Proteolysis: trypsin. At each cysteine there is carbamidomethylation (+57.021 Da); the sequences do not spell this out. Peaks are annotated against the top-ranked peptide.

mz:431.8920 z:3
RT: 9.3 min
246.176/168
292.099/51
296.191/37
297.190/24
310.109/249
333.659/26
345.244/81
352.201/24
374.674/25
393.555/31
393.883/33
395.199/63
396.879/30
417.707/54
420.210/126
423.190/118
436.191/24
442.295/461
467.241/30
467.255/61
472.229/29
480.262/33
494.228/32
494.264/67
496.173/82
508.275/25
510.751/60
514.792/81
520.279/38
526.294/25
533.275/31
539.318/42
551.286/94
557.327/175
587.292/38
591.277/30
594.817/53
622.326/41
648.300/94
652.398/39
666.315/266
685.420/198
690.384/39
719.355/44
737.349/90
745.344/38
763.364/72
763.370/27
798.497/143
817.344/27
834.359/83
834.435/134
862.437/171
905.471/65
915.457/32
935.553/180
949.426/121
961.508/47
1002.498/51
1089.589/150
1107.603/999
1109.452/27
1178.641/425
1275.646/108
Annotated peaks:
246.18  y2
296.19  internal PVV
310.11  internal GDH
345.24  y3
442.30  y4
494.26  internal DHIK
496.17  b5
539.32  y5-H2O
557.33  y5
685.42  y6
737.35  b7
798.50  y7
834.36  b8-H2O
935.55  y8
949.43  b9
1089.59  y10-H2O
1107.60  y10
1178.64  y11
Peptide: DAGDHIKDPVVK
Chance of being right: 99%
Chemical formula: C56H92N16O19
Calculated mass: 1292.6725 Da
Precursor mass error: -14.1 ppm
Matched intensity: 59%
Bonds covered: 9 of 11
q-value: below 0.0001
Observed mass: 1292.654 Da
Order not shown by the fragments: G3-D4, V11-K12